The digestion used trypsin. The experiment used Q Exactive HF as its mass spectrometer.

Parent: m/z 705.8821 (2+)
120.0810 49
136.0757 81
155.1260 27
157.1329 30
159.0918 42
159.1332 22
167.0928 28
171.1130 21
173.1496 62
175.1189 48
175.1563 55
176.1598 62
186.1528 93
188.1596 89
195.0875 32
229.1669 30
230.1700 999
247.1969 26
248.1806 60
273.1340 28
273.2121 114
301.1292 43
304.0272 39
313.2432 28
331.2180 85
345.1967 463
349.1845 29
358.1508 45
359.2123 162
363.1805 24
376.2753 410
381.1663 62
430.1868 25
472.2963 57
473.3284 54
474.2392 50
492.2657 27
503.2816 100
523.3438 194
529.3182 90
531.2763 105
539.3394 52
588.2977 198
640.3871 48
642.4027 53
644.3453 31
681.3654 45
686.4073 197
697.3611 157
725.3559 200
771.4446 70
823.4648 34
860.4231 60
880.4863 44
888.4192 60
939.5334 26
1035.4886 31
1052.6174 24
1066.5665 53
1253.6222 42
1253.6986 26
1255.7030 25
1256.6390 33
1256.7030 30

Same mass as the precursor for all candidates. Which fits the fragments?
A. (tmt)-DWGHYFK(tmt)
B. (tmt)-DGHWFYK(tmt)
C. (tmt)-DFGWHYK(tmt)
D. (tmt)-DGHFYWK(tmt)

A, which is (tmt)-DWGHYFK(tmt).

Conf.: 0.99
Annotated peaks: 376.28 y1, 523.34 y2, 686.41 y3, 823.46 y4, 880.49 y5, 1066.57 y6, 345.20 b1, 531.28 b2, 588.30 b3, 725.36 b4, 363.18 b4++, 888.42 b5, 1035.49 b6, 503.28 a2, 860.42 a5, 697.36 precursor-NH3++, 167.09 internal GH-CO, 195.09 internal GH, 273.13 internal HY-CO, 301.13 internal HY, 358.15 internal GHY, 381.17 internal WGH, 120.08 immonium F, 136.08 immonium Y, 159.09 immonium W, 230.17 intact tag